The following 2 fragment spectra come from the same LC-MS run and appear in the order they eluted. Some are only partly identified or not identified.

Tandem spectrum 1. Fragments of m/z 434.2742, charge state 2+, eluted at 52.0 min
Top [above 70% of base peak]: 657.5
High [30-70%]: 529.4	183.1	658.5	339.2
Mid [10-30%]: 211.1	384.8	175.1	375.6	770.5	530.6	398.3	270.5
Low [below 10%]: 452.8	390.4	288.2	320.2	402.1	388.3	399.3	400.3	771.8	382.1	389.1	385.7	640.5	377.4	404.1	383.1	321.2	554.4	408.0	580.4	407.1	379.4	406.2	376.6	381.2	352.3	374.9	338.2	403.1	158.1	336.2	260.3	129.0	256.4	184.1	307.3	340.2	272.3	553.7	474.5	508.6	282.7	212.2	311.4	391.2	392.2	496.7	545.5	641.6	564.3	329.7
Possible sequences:
1) PLQLQLR (confidence 98%)
Formula: C39H70N12O10
Monoisotopic mass: 866.5338 Da
Mass error: +0.1 ppm
Explained intensity: 56%
Species: Gallus gallus
Specificity: one end was not made by the enzyme
Stretches of unproven order: L4-Q5
Peak annotations: 175.1 is y1; 183.1 is a2; 211.1 is b2; 288.2 is y2; 339.2 is b3; 398.3 is y3-H2O; 529.4 is y4; 530.6 is y4 13C; 580.4 is b5; 657.5 is y5; 658.5 is y5 13C; 770.5 is y6

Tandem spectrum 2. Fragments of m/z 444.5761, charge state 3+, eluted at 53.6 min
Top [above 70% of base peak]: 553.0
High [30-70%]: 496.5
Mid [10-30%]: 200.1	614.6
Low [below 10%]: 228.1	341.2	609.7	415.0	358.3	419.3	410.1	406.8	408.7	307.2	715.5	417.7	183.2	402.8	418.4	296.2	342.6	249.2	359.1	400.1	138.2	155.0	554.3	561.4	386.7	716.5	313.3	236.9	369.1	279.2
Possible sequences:
1) NLIYITC(cam)H(cam)LK (confidence 70%)
Peak annotations: 200.1 is a2; 228.1 is b2; 341.2 is b3; 358.3 is y5 2+; 415.0 is y6 2+; 496.5 is y7 2+; 553.0 is y8 2+; 609.7 is y9 2+; 614.6 is y4; 715.5 is y5; 716.5 is y5 13C

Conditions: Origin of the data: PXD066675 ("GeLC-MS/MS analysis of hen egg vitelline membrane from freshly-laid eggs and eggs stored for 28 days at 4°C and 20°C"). The origin of the sample is Gallus gallus. The study asks how the proteome of the hen egg vitelline membrane changes during 28 days of egg storage at 4 °C and at 20 °C. Membranes from freshly laid eggs and from stored eggs were pooled (six pools of four eggs per condition) and analysed by label-free GeLC-MS/MS in technical triplicate. Recorded for this sample: strain: Lohmann Tradition laying hens; material: egg vitelline membrane; time: 28 days storage; treatment: storage at 20 °C. The digest was prepared with trypsin. What were the spectra measured on? LTQ Orbitrap Velos. Fragment tolerance: 0.5 m/z.